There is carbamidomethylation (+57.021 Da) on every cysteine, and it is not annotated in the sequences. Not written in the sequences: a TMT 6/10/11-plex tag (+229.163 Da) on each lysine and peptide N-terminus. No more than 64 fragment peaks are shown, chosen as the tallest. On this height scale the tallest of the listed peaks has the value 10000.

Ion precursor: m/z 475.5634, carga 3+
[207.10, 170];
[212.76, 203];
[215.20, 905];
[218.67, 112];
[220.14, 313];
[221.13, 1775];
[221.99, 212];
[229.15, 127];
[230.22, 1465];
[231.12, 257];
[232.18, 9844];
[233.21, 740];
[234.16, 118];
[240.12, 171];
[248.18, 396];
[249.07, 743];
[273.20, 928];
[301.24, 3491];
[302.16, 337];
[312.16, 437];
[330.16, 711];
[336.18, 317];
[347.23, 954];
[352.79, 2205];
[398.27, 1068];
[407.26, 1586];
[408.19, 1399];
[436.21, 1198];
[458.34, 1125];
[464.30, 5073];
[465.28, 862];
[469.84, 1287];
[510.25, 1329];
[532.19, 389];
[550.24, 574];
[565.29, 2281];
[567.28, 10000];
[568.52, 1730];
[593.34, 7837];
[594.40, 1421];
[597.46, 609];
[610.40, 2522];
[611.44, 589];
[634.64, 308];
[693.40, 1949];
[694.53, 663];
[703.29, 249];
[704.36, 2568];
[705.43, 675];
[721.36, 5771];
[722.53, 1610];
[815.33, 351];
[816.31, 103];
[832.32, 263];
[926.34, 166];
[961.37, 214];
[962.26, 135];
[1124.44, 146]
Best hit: AYEQHGYDGR (confidence 99%)
Elemental formula: C59[13C]4H90N17[15N]O20 | Matched intensity: 78% | Bond coverage: 8 of 9 | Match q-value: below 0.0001 | Observed mass: 1423.668 Da | Order taken from the database: G9-R10
Assignments: 215.20 = y2-17; 232.18 = y2; 273.20 = a1; 301.24 = b1; 330.16 = y3-17; 347.23 = y3; 352.79 = y6(2+); 436.21 = a2; 458.34 = b6(2+); 464.30 = b2; 465.28 = b2 13C; 469.84 = parent-18(3+); 510.25 = y4; 550.24 = y5-17; 565.29 = a3; 567.28 = y5; 593.34 = b3; 594.40 = b3 13C; 597.46 = b8(2+); 693.40 = a4; 703.29 = b4-18; 704.36 = y6; 705.43 = y6 13C; 721.36 = b4; 722.53 = b4 13C; 815.33 = y7-17; 816.31 = y7-17 13C; 832.32 = y7; 961.37 = y8; 962.26 = y8 13C; 1124.44 = y9

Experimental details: The sample was sourced from Mus musculus. The proteins had been digested by trypsin. What were the spectra measured on? Orbitrap Eclipse. Expect fragment mass errors of up to 0.5 m/z.